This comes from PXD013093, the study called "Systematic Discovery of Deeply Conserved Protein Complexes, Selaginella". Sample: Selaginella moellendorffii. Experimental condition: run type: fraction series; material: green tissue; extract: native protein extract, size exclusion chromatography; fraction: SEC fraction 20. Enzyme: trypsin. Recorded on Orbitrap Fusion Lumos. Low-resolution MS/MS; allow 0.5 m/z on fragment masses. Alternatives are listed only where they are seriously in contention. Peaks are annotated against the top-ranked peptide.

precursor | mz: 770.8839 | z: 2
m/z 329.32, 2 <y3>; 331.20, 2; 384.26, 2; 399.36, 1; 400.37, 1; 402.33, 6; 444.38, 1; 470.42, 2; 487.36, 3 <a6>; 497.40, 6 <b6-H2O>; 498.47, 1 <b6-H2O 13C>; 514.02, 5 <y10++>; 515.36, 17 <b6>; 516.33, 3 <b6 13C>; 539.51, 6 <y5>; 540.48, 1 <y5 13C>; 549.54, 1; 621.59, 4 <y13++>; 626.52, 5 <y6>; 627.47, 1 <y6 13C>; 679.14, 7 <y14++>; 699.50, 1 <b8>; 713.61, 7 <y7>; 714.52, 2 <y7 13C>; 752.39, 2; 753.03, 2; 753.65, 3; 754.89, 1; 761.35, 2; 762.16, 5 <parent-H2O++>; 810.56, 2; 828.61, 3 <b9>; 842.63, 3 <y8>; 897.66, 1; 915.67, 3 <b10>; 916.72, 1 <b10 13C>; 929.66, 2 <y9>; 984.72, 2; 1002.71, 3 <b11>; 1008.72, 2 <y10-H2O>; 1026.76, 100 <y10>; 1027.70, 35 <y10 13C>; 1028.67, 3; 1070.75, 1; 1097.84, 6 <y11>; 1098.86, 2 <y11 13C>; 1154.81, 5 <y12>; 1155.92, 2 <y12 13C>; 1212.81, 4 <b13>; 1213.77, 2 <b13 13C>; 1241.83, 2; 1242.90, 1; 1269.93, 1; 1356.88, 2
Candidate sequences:
* AIDSGAPSESSPIGPR	confident
Mods: none
Formula: C64H105N19O25
Error: +0.2 ppm
Intensity explained: 86%
Bond coverage: 11 of 15
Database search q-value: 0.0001
Protein: Acetyl-CoA C-acetyltransferase (SELMODRAFT_173909, D8RSP9)
Residues: 2-17
Residues the ladder does not order: A1-I2, P12-I13, G14-R16